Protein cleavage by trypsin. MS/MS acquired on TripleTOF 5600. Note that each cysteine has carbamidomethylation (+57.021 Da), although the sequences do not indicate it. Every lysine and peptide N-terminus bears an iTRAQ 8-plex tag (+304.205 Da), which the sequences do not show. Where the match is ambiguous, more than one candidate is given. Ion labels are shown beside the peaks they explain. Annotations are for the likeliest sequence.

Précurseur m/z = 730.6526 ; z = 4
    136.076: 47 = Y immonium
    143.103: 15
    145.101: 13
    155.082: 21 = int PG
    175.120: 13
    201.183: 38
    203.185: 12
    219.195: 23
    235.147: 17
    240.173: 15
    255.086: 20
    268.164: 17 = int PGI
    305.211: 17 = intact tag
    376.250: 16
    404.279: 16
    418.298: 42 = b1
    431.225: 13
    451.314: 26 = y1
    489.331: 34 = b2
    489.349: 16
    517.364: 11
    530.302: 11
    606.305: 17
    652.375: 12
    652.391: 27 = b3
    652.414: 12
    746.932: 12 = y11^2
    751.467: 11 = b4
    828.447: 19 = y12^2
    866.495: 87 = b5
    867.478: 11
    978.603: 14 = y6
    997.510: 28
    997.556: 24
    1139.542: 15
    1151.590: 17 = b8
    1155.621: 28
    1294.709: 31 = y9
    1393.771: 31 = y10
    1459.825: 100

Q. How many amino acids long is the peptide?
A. 21 amino acid residues.

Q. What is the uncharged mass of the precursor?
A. Neutral mass = 4 × (m/z − 1.00728) = 2918.581 Da.

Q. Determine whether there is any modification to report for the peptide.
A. No reportable modification.

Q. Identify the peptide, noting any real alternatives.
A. IAYVDMPGIYVVNSDGSNLRK
Assignment confidence: firm, 99%

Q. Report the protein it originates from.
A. Dipeptidylpeptidase IV N-terminal domain-containing protein (Ahy_A08g038268, A0A445BT13), residues 420 to 440 (not unique: other genes encoding it, 1).